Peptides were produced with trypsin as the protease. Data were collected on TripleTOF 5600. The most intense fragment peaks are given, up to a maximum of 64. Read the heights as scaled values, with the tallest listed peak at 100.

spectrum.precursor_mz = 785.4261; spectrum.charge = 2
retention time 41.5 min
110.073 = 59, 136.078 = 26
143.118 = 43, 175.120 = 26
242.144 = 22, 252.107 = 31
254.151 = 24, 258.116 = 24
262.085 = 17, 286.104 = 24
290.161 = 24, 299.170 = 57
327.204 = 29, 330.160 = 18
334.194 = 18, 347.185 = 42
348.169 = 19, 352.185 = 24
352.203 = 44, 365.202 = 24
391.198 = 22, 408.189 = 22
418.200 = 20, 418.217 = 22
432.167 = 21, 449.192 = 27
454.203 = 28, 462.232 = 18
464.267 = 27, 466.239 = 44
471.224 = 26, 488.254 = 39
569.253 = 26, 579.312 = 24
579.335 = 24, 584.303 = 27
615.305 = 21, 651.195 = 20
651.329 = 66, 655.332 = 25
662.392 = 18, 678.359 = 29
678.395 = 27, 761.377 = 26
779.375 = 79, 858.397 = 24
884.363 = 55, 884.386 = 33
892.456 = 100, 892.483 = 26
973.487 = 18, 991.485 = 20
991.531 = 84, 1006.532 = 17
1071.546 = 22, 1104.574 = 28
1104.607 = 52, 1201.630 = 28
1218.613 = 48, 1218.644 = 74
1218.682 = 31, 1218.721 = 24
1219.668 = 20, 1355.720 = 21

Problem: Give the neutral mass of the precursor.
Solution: Taking the proton mass 1.00728 off the m/z and then multiplying by 2 gives 1568.838 Da.

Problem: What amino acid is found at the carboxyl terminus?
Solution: R, that is, arginine.

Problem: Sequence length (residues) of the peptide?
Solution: Residues: 14.

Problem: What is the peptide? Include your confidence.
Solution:
#1 TLHNLVIQYAGQGR (0.99)

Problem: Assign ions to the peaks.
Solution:
| m/z | ion |
|---|---|
| 892.456 | y(8) |
| 991.531 | y(9) |
| 779.375 | y(7) |
| 1218.644 | y(11) |
| 651.329 | y(6) |
| 110.073 | H immonium |
| 1104.607 | y(10) |
| 466.239 | b(4) |
| 352.203 | b(3) |
| 488.254 | y(5) |
| 252.107 | internal-HN |
| 327.204 | internal-NLV |
| 678.359 | y(12)^2 |
| 1201.630 | y(11)-17 |
| 678.395 | b(6) |
| 136.078 | Y immonium |
| 175.120 | y(1) |
| 471.224 | y(5)-17 |
| 579.335 | b(5) |
| 1355.720 | y(12) |

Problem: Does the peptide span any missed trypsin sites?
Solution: The peptide contains none.

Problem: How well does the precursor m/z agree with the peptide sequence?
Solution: Theoretical m/z 785.4284; mass error -3.0 ppm.

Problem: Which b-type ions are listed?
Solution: b3, b4, b5 and b6.

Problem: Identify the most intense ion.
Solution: The peak at m/z 892.456 is the ion y(8), which here means the last 8 residues (IQYAGQGR), charge 1+.